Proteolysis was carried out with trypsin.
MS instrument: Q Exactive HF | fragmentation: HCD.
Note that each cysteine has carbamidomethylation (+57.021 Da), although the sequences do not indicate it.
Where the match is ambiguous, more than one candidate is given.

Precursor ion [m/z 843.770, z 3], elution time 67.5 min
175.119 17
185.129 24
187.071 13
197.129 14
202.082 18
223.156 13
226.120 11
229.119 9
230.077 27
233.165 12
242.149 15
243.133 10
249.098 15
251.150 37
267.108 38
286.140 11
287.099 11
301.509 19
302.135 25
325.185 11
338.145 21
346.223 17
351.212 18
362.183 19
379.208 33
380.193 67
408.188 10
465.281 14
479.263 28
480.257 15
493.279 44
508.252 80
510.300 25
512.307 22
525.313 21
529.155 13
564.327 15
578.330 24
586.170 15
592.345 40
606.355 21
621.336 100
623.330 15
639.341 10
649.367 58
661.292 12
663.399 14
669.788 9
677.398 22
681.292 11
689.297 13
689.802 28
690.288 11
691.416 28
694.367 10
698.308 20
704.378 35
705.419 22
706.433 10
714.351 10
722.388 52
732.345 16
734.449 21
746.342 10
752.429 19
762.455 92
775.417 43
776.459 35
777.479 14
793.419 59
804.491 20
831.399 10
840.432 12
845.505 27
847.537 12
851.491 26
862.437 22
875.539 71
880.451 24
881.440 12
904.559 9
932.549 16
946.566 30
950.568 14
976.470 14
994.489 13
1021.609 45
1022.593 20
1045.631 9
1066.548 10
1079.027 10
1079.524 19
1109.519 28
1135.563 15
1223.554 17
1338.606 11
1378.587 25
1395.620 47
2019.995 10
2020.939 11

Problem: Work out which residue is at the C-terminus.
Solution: It is glycine (G).

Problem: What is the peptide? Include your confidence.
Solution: AVAHEITASNDNDGIAVVLEHLLAG
Assignment confidence: 0.99

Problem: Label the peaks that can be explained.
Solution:
* 510.300 = y5+
* 639.341 = y6+
* 752.429 = y7+
* 851.491 = y8+
* 950.568 = y9+
* 1021.609 = y10+
* 242.149 = b3+
* 379.208 = b4+
* 508.252 = b5+
* 621.336 = b6+
* 722.388 = b7+
* 793.419 = b8+
* 880.451 = b9+
* 994.489 = b10+
* 1109.519 = b11+
* 1223.554 = b12+
* 1338.606 = b13+
* 669.788 = b13++
* 1395.620 = b14+
* 698.308 = b14++
* 2019.995 = b20+
* 1079.027 = b21++
* 1135.563 = b22++
* 932.549 = y9-H2O+
* 704.378 = b7-H2O+
* 775.417 = b8-H2O+
* 862.437 = b9-H2O+
* 976.470 = b10-H2O+
* 661.292 = b13-NH3++
* 1378.587 = b14-NH3+
* 689.297 = b14-H2O++
* 689.802 = b14-NH3++
* 746.342 = b15-NH3++
* 831.399 = b17-NH3++
* 351.212 = a4+
* 480.257 = a5+
* 286.140 = int. DGI
* 287.099 = int. NDG
* 338.145 = int. AHE
* 362.183 = int. HEI-H2O
* 380.193 = int. HEI
* 479.263 = int. VLEH
* 493.279 = int. LEHL
* 1079.524 = b21++ 13C

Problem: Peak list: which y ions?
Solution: y5, y6, y7, y8, y9 and y10.

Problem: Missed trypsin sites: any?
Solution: The peptide contains none.

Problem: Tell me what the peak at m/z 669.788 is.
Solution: m/z 669.788 is identified as b13++, representing the first 13 residues (AVAHEITASNDND), charge 2+.